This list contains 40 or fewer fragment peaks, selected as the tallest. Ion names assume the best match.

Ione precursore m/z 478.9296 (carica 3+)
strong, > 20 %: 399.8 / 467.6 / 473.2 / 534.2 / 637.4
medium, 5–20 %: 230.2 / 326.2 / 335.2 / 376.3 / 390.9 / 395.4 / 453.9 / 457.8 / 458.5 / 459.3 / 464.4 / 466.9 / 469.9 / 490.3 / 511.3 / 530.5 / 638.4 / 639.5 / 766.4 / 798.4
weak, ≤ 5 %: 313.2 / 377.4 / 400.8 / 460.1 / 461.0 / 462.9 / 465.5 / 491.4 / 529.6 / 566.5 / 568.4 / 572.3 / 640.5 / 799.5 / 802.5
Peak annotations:
b5-H2O++ 326.2
b5++ 335.2
y1+ 376.3
y1+ isotope 377.4
b6-H2O++ 390.9
b6++ 399.8
y6++ 462.9
b7-H2O++ 464.4
y2+ 490.3
y2+ isotope 491.4
b3+ 511.3
b8++ 530.5
b4+ 568.4
y3+ 637.4
y3+ isotope 638.4
y4+ 766.4
b6+ 798.4
Sequence: (+229.16)-SGHGTEFNK(+229.16) (0.99)
Modifications: a TMT 6/10/11-plex tag on the N-terminus and a TMT 6/10/11-plex tag on K9; Molecular formula: C57[13C]8H101N15[15N]2O19; Calculated mass: 1433.7669 Da; Error: +0.1 ppm; Bonds covered: 6 of 8; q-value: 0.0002; Source protein: Zinc finger protein 638 (ZNF638, Q14966); Stretches of unproven order: S1-H3

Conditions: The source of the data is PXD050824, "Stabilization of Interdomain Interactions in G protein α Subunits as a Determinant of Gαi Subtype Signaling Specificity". This one is from Homo sapiens. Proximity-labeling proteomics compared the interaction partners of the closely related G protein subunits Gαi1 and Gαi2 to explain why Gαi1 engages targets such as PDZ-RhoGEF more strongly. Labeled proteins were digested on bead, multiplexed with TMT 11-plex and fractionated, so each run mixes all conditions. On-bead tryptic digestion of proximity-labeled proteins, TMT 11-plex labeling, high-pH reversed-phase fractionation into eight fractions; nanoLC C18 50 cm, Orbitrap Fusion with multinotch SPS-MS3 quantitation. Digestion: trypsin. Tandem mass spectra were obtained on Orbitrap Fusion by means of CID fragmentation. Fragment tolerance: 0.5 m/z.